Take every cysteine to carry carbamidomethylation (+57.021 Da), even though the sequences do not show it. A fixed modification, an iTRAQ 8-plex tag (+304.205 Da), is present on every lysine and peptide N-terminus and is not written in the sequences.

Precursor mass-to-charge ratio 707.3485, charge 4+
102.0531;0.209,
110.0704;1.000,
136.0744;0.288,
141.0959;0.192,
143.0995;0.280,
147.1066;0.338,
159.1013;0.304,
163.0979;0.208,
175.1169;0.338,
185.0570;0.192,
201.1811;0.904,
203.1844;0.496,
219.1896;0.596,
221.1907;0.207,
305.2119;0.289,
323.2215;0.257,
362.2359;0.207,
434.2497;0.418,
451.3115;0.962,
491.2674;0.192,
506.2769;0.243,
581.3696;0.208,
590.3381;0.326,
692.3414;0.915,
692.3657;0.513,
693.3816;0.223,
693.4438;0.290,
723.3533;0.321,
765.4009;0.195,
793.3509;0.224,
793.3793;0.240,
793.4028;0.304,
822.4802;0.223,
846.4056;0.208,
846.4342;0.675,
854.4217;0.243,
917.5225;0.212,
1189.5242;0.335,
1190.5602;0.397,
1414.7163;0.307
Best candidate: GSGADPGVSEGLDDDDNVELEK
Assignment confidence: good
Close rivals: none in contention
Modifications: only the fixed ones
Chemical formula: C103[13C]14H188N30[15N]2O48
Mass error: -0.5 ppm
Explained intensity: 28%
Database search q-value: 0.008
Organism: Arachis hypogaea
Precursor neutral mass: 2825.365 Da
Annotated peaks: 102.0531: Imm-E | 305.2119: tag ion | 362.2359: b1 | 451.3115: y1 | 506.2769: b3 | 692.3414: b5 | 693.4438: y3 | 822.4802: y4 | 846.4342: b7

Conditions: In terms of species, the sample is from Arachis hypogaea. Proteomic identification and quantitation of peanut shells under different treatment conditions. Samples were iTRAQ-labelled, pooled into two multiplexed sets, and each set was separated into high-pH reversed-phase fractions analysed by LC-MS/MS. The sample: run type: fraction series; material: shell; extract: high-pH reversed-phase peptide fraction; itraq channels: mixed treatment conditions. Digestion protease: trypsin. Instrument | TripleTOF 5600.